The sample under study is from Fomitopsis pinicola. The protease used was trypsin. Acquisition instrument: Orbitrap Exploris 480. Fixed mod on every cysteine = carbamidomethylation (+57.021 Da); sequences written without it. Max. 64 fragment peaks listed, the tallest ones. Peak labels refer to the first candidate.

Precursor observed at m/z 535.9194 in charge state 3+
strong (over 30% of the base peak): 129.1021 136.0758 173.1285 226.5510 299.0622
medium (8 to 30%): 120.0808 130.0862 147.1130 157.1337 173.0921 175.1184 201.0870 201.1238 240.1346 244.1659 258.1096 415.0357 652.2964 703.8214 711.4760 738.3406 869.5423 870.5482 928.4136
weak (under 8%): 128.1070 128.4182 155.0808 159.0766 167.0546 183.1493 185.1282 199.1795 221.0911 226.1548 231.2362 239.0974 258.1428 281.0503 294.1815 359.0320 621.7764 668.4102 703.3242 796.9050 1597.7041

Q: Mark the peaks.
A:
147.1130 → y(1)
294.1815 → y(2)
652.2964 → y(5)
928.4136 → y(7)
703.3242 → y(11)^2+
201.1238 → b(2)
129.1021 → y(1)-H2O
130.0862 → y(1)-NH3
173.1285 → a(2)
120.0808 → Imm-F
136.0758 → Imm-Y
703.8214 → y(11)^2+ iso1

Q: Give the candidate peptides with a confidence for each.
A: SIYGEKFEDENFK 99%